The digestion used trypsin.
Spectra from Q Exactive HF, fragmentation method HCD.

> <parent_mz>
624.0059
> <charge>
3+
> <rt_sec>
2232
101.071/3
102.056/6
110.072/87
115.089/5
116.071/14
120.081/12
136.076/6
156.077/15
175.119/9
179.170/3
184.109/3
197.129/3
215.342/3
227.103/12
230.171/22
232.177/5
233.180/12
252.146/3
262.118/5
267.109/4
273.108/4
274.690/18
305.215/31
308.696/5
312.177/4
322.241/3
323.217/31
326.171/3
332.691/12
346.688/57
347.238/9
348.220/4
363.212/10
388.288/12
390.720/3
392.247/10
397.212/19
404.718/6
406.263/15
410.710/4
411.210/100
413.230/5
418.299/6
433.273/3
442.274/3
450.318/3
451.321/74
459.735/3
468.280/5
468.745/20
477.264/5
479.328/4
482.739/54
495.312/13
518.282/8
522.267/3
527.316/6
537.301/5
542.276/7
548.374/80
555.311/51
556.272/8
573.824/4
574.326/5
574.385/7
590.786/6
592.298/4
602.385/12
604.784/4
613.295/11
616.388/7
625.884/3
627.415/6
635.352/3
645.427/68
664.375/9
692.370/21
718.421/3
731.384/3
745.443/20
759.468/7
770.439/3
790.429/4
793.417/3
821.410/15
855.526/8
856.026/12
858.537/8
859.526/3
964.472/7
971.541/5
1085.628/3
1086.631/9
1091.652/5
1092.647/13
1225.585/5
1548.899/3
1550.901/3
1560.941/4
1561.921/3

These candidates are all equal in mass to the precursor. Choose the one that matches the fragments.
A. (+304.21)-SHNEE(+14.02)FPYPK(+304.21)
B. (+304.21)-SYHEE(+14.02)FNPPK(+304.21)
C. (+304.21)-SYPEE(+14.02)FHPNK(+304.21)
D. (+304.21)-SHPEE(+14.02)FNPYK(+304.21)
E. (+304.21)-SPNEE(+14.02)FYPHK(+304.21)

(B)

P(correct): 90%
Annotation: [(102.06, "immonium E"), (110.07, "immonium H"), (120.08, "immonium F"), (136.08, "immonium Y"), (262.12, "internal FN"), (267.11, "internal HE"), (273.11, "internal EE(+14.02)"), (274.69, "y2^2"), (305.22, "tag ion"), (323.22, "y3^2"), (346.69, "b3^2"), (392.25, "b1"), (411.21, "b4^2"), (451.32, "y1"), (482.74, "b5^2"), (527.32, "a2"), (537.30, "b2-H2O"), (548.37, "y2"), (555.31, "b2"), (556.27, "b6^2"), (604.78, "b7-NH3^2"), (613.30, "b7^2"), (627.42, "y3-H2O"), (645.43, "y3"), (664.38, "a3"), (692.37, "b3"), (759.47, "y4"), (793.42, "a4"), (821.41, "b4"), (964.47, "b5"), (1225.59, "b7")]